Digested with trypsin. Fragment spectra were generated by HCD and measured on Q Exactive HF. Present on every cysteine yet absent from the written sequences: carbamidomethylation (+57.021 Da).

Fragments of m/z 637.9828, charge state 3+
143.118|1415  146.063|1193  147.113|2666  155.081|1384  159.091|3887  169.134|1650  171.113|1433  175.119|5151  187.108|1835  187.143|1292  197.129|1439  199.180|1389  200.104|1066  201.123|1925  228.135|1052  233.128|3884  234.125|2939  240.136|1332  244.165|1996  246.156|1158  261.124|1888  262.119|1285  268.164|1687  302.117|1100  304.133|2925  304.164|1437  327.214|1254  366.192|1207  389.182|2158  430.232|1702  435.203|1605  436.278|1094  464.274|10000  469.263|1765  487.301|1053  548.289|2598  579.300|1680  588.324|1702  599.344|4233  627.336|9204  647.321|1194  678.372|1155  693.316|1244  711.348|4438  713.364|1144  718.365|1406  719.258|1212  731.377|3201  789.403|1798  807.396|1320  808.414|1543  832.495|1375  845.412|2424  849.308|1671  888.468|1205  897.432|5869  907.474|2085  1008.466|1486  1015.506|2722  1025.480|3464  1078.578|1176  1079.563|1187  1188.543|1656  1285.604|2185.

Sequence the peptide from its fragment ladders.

The precursor is at m/z 637.9828, its charge is 3+, and its neutral mass is 1910.927 Da.

Beginning at water plus a proton (19.018), read the y ions from the C-terminus:
y1 175.119: +156.101 = R
y2 304.164: +129.045 = E
y3 435.203: +131.039 = M
y4 548.289: +113.086 = L/I
y5 711.348: +163.059 = Y
y6 897.432: +186.084 = W
y7 1025.480: +128.048 = Q
y8 1188.543: +163.063 = Y
y9 1285.604: +97.061 = P
Difference between MH+ and the last y ion: 626.33 = residues not identified by this step

Starting from a proton (1.007), the b series reads from the N-terminus:
b ion 327.214: +326.207 = residues not identified by this step
b ion 464.274: +137.060 = H
b ion 627.336: +163.062 = Y
b ion 1015.506: +388.170 = residues not identified by this step

Reading, N- to C-terminus: [326.207 Da]HYPYQWYLMER (unresolved stretches are given as masses). L is written for L/I.

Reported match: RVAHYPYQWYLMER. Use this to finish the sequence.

326.207 Da is RVA, whose residues add up to 326.207.
Its calculated mass is 1910.925 Da, and the precursor gives 1910.927.

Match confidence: 99%
Annotation:
ion	m/z
y1	175.119
y2	304.164
y3	435.203
y4	548.289
y5	711.348
y6	897.432
y7	1025.480
y8	1188.543
y9	1285.604
b3	327.214
b4	464.274
b5	627.336
b8	1015.506
y7-NH3	1008.466
a4	436.278
a5	599.344
internal-VA-CO	143.118
internal-VA	171.113
internal-YP-CO	233.128
internal-YP	261.124
internal-PYQ	389.182
immonium W	159.091